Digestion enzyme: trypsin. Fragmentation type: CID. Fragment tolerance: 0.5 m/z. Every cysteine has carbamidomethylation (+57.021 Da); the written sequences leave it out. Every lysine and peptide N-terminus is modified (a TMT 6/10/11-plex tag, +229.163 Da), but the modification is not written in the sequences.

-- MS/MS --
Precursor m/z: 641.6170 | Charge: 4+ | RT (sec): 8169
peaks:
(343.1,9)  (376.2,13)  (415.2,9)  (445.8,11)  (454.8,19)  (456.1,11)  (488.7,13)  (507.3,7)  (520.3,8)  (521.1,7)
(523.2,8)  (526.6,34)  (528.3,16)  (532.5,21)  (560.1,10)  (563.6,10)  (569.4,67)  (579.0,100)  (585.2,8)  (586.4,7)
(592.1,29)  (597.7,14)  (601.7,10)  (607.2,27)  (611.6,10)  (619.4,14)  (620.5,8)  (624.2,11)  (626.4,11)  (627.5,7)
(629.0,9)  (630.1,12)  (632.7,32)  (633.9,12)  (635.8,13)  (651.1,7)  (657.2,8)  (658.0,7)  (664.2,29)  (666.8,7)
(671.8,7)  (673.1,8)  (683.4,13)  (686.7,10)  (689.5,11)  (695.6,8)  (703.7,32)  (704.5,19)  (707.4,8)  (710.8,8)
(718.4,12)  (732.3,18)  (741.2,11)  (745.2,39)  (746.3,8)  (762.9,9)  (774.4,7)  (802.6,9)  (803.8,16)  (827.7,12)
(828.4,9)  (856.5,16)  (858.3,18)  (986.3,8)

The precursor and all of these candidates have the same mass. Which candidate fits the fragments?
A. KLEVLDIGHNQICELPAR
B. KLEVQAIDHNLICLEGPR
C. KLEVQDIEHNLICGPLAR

Option A, KLEVLDIGHNQICELPAR. Matching b and y ions: 20 for A, 5 for B and 8 for C.

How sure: 99%
Fragment annotation: 579.0 = b6^2+ or y15^3+, 569.4 = b11^3+, 745.2 = y6, 703.7 = b14^3+, 664.2 = b8^2+, 858.3 = y7, 619.4 = y10^2+, 343.1 = y3, 585.2 = y5, 746.3 = y6 13C